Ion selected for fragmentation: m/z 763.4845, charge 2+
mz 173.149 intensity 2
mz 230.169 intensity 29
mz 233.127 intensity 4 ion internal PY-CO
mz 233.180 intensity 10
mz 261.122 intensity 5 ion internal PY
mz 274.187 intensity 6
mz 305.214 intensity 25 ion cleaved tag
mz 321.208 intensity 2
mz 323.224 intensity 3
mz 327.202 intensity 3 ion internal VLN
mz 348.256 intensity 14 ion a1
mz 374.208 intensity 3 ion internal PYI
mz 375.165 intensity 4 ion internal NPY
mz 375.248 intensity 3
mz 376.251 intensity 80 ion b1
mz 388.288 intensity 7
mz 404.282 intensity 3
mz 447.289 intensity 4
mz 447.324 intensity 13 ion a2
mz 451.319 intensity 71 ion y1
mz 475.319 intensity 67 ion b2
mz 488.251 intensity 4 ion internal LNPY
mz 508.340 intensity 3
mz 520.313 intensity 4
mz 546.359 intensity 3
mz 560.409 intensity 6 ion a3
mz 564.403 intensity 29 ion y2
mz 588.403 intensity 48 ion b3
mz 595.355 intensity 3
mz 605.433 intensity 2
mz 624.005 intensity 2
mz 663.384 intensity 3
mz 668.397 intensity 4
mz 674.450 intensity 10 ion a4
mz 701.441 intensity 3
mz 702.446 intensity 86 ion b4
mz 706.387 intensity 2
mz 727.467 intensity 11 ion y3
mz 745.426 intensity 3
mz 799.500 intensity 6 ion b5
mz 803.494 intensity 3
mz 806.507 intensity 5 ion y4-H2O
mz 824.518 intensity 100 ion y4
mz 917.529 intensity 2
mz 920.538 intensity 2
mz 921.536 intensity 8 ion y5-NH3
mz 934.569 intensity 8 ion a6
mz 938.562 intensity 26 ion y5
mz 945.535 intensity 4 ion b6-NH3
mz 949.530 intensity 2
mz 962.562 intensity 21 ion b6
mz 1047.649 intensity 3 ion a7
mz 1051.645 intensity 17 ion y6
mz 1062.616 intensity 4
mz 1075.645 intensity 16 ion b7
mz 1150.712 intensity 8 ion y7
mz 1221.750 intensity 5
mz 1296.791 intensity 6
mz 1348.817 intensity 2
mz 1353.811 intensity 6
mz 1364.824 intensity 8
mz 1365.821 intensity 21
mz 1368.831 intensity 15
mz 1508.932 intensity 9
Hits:
#1 (tmtpro)-AVLNPYIK(tmtpro)	confident
Molecular formula: C60[13C]14H122N12[15N]4O17; Calculated monoisotopic mass: 1524.9525 Da; Matched intensity: 79%; Bonds covered: 7 of 7; Protein's organism: Mus musculus; Observed mass: 1524.954 Da; Termini: one end was not made by the enzyme; Stretches of unproven order: none

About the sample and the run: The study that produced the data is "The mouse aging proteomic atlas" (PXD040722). The sample was sourced from Mus musculus. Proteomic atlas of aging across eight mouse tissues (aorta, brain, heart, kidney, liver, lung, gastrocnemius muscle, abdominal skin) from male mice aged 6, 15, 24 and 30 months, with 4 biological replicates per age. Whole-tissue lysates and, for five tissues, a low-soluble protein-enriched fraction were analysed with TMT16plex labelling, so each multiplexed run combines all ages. The digest was prepared with trypsin. Which instrument? Orbitrap Fusion Lumos.